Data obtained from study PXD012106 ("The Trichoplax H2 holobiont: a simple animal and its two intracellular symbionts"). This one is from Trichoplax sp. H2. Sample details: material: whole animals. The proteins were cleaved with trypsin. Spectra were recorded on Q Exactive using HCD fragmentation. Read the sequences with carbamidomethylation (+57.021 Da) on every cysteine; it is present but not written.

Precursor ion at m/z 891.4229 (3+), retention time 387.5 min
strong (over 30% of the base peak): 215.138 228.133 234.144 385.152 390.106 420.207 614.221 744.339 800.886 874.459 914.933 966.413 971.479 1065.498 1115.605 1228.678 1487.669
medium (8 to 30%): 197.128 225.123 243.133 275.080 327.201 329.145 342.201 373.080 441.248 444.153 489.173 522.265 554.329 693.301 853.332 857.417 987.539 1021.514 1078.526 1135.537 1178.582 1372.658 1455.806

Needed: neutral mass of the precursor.
Applying (m/z − 1.00728) × 3 yields 2671.247 Da.

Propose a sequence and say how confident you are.
EICNDVLDLLN(+0.98)GHLVLCASDGESK (0.98)

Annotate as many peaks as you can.
234.144	y2
420.207	y4
693.301	y7
853.332	y8
966.413	y9
1065.498	y10
1178.582	y11
1372.658	y13
1487.669	y14
744.339	y14(2+)
800.886	y15(2+)
857.417	y16(2+)
914.933	y17(2+)
971.479	y18(2+)
1078.526	y20(2+)
1135.537	y21(2+)
243.133	b2
225.123	b2-H2O
385.152	b3-H2O
614.221	b5-H2O
215.138	a2
275.080	int CN
329.145	int NDV
342.201	int LDL
390.106	int CND
489.173	int CNDV

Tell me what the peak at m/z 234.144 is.
The ion at m/z 234.144 is y2, corresponding to the last 2 residues (SK), charge 1+.